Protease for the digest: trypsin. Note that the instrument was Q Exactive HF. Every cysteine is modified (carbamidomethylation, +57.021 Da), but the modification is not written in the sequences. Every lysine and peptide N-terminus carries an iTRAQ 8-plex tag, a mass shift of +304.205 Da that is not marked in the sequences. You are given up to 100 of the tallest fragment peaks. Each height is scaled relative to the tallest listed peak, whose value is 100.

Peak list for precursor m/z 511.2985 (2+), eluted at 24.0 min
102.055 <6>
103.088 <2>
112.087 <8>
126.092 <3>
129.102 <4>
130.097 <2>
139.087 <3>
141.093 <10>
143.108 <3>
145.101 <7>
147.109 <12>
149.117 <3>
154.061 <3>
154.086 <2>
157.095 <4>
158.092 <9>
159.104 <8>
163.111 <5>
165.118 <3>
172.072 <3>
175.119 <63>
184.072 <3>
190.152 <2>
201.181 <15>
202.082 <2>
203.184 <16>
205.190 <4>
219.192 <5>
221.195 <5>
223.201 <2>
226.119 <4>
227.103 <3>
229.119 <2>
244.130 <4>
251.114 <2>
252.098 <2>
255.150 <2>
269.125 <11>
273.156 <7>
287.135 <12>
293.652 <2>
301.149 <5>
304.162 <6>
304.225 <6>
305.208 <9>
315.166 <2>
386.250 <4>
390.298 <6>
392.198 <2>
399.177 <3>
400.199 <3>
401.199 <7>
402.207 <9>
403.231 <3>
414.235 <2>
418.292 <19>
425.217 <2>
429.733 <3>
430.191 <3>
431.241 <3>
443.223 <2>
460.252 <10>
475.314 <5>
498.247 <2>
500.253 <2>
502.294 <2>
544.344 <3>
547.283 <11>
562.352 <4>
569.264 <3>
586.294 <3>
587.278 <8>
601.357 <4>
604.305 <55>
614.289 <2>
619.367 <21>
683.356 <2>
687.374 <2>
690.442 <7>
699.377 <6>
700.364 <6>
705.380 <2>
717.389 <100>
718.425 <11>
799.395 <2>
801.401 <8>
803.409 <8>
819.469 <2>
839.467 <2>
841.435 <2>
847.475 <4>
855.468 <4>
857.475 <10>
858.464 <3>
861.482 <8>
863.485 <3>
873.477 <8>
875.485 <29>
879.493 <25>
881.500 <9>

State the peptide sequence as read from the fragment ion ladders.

Precursor (2+) at m/z 511.2985: neutral mass 1020.582 Da.

y ions: C-terminus first, starting mass water plus a proton (19.018):
y1 175.119: +156.101 = R
y2 304.162: +129.043 = E
y3 403.231: +99.069 = V
y4 460.252: +57.021 = G
y5 547.283: +87.031 = S
y6 604.305: +57.022 = G
From the end of the y ladder to the whole peptide (MH+): 417.28 = L/I with the terminal +304.21

For the b series, read from the N-terminus and start from a proton (1.007):
b1 418.292: +417.285 = L/I with the terminal +304.21
b2 475.314: +57.022 = G
b3 562.352: +87.038 = S
b4 619.367: +57.015 = G
b6 847.475: +228.108 = possibly D + L/I, or E + V, or M + P
MH+ less water exceeds the last b ion by 156.10, corresponding to R

Match: IGSGVER, calculated mass 1020.587 Da. Telling L from I takes more than these masses.

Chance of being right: 99%
Ion assignments: imm E = 102.055; imm R-NH3 = 112.087; y1-NH3 = 158.092; y1 = 175.119; GSG-H2O internal = 184.072; GSG internal = 202.082; SGV-H2O internal = 226.119; SGV internal = 244.130; y2-NH3 = 287.135; y6-H2O^2+ = 293.652; GSGV internal = 301.149; y2 = 304.162; a1 = 390.298; y3 = 403.231; b1 = 418.292; y4-NH3 = 443.223; y4 = 460.252; b2 = 475.314; p-H2O^2+ = 502.294; b3-H2O = 544.344; y5 = 547.283; b3 = 562.352; y6-H2O = 586.294; y6-NH3 = 587.278; b4-H2O = 601.357; y6 = 604.305; b4 = 619.367; b6 = 847.475